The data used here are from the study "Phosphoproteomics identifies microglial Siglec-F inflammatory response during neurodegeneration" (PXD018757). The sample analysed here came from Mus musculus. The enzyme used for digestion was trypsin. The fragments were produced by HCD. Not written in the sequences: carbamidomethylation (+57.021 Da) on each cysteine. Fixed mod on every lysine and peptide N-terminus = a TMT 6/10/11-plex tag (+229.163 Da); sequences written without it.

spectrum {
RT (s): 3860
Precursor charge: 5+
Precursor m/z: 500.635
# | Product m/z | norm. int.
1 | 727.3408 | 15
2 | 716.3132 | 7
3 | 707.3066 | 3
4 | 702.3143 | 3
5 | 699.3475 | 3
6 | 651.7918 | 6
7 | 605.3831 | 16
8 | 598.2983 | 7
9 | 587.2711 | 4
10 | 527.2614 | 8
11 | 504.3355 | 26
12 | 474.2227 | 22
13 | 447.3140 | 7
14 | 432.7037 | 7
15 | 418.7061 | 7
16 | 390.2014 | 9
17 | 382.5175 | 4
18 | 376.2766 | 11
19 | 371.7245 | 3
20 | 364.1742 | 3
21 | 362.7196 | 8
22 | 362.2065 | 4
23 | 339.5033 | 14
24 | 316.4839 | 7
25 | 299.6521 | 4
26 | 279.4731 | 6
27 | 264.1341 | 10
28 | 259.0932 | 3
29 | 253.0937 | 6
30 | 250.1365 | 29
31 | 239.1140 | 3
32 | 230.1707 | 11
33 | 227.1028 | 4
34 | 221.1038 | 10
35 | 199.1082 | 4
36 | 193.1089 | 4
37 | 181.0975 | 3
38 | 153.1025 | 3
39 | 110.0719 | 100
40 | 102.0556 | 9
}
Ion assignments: 376.2766 is y(1) +K; 447.3140 is y(2) +A; 504.3355 is y(3) +G; 605.3831 is y(4) +T; 371.7245 is y(5) 2+ +H; 390.2014 is b(1) +C; 527.2614 is b(2) +H; 264.1341 is b(2) 2+; 598.2983 is b(3) +A; 299.6521 is b(3) 2+; 727.3408 is b(4) +E; 364.1742 is b(4) 2+; 432.7037 is b(5) 2+ +H; 362.7196 is y(5)-H2O 2+; 474.2227 is b(6)-H3PO4 2+; 587.2711 is b(8)-H3PO4 2+; 651.7918 is b(9)-H3PO4 2+; 716.3132 is b(10)-H3PO4 2+; 362.2065 is a(1); 699.3475 is a(4); 199.1082 is int PE-CO; 221.1038 is int HT-H2O; 227.1028 is int PE; 239.1140 is int HT; 253.0937 is int DH; 259.0932 is int EE; 102.0556 is imm(E); 110.0719 is imm(H); 230.1707 is whole tag
Top hit: CHAEHT(ph)PEEEIDHTGAK
Certainty: 99%
Not ruled out: n/a
Modified residues: phosphorylation on T6 | Intensity explained: 80% | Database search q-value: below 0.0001 | Stretches of unproven order: T6-D12